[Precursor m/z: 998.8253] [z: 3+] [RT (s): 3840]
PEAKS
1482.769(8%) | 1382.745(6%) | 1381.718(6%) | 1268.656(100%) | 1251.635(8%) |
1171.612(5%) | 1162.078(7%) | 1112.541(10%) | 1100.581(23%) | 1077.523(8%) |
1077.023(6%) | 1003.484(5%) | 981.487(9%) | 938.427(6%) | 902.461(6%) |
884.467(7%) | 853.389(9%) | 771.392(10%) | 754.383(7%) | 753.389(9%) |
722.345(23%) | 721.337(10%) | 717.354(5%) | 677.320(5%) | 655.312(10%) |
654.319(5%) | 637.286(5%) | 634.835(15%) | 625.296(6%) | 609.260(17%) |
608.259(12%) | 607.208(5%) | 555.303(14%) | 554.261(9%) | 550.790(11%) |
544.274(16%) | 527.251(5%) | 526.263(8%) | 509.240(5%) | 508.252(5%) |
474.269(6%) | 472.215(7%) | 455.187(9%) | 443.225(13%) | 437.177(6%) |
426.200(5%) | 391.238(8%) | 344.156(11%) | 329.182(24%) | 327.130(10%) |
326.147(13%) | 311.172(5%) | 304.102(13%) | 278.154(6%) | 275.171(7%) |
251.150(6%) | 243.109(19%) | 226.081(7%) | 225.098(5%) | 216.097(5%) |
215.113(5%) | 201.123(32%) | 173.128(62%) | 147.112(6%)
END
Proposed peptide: SIQNTQVAFC[+57.0215]FSETIPAPTGKNEAQQK (very high)
Mods: carbamidomethylation on C10
Precursor error: -0.4 ppm
Intensity explained: 70%
Cleavages seen: 17 of 26
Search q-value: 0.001
Neutral mass: 2993.454 Da
Order taken from the database: S1-I2, C10-E13, T14-I15, P18-T19, G20-K21, N22-E23, A24-Q25
Fragment matches: 147.112 = y1, 173.128 = a2, 201.123 = b2, 215.113 = internal-QN-CO, 216.097 = internal-NT, 243.109 = internal-QN, 275.171 = y2, 311.172 = b3-H2O, 326.147 = internal-QNT-H2O, 329.182 = b3, 344.156 = internal-QNT, 426.200 = b4-NH3, 443.225 = b4, 472.215 = internal-QNTQ, 474.269 = y4, 526.263 = b5-H2O, 527.251 = b5-NH3, 544.274 = b5, 550.790 = y10²⁺, 634.835 = y12²⁺, 654.319 = b6-H2O, 655.312 = b6-NH3, 717.354 = y6, 753.389 = b7-H2O, 754.383 = b7-NH3, 771.392 = b7, 884.467 = y8-H2O, 902.461 = y8, 1003.484 = y18²⁺, 1077.023 = y19²⁺, 1077.523 = y19²⁺ M+1, 1100.581 = y10, 1112.541 = y20²⁺, 1162.078 = y21²⁺, 1171.612 = y11, 1251.635 = y12-NH3, 1268.656 = y12, 1482.769 = y14

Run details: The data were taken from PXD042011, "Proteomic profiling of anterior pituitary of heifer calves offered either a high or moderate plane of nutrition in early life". Taxon: Bos taurus. Sample details: material: anterior pituitary; time: 21 weeks of age. The proteins underwent trypsin digestion. Mass spectrometer Q Exactive HF, fragmentation HCD.